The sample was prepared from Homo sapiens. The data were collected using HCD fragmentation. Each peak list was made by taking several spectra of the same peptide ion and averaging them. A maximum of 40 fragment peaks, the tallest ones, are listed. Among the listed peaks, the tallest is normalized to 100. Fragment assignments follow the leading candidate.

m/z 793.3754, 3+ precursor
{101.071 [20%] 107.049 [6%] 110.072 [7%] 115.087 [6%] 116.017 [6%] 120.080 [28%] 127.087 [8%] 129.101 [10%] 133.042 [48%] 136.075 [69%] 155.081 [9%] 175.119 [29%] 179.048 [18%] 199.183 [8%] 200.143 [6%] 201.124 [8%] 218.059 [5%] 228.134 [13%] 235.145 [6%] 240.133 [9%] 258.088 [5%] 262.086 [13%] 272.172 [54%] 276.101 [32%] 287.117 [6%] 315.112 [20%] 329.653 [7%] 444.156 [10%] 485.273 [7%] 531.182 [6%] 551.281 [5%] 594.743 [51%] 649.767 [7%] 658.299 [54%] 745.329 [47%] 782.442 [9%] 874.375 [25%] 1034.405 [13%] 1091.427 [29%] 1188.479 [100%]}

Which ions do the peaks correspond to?
y1 +R (175.12), y2 +P (272.17), y5 +PC(cam)E (658.30), y5²⁺ (329.65), y6 +S (745.33), y7 +E (874.38), y8 +C(cam) (1034.41), y9 +G (1091.43), y10 +P (1188.48), y10²⁺ (594.74), b2 +LS (201.12), b5 +GIN (485.27), y11-H2O²⁺ (649.77), b3-H2O (240.13), b8-H2O (782.44), int PG-CO (127.09), int PG (155.08), int IN-CO (200.14), int GC(cam) (218.06), int IN (228.13), int PC(cam) (258.09), int PGC(cam) (315.11), int PGC(cam)E (444.16), int PGC(cam)ES (531.18), imm(Q) (101.07), imm(C(cam)) (133.04), imm(Y) (136.08)

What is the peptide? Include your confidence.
{"LSGINLTTYVQPGC(cam)ESPC(cam)EPR": "very high"}